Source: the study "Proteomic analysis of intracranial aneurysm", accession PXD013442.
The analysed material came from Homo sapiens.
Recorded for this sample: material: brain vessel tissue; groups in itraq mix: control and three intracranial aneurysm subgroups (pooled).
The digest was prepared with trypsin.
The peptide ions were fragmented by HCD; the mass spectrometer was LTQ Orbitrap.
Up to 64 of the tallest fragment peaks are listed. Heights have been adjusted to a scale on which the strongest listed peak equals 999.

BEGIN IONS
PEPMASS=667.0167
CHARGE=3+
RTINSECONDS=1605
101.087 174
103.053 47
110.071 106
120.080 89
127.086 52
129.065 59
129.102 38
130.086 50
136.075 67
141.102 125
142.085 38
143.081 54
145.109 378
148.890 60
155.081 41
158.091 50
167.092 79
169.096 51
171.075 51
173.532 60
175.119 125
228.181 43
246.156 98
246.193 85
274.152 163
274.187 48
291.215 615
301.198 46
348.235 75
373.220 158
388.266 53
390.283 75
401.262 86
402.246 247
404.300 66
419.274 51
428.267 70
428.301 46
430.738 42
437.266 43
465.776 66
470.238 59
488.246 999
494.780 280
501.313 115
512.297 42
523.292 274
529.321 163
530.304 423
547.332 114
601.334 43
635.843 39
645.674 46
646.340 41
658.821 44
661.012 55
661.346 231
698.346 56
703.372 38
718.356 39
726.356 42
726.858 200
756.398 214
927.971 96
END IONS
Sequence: [iTRAQ4plex]-EVDLK[iTRAQ4plex]DYE[Carbamidomethyl]DQQK[iTRAQ4plex] [low, 45%]; else [iTRAQ4plex]-EVDLK[iTRAQ4plex]D[Carbamidomethyl]YEDQQK[iTRAQ4plex] [very low, 15%]; else [iTRAQ4plex]-EVDLK[iTRAQ4plex]DYED[Carbamidomethyl]QQK[iTRAQ4plex] [very low, 15%]; else anything else [very low, 25%]
The site of the modification is ambiguous.
Neutral mass: 1998.028 Da
Peaks accounted for under the best match: 136.075 imm(Y) | 145.109 whole tag | 246.156 a1 | 274.152 b1 | 274.187 y1-NH3 | 291.215 y1 | 373.220 b2 | 401.262 y2-H2O | 402.246 y2-NH3 | 419.274 y2 | 437.266 b5^2 | 470.238 b3-H2O | 488.246 b3 | 494.780 b6^2 | 501.313 internal DLK[iTRAQ4plex] | 529.321 y3-H2O | 530.304 y3-NH3 | 547.332 y3 | 601.334 b4 | 661.012 precursor-H2O^3 | 661.346 precursor-NH3^3 | 726.858 b9^2 | 756.398 y9^2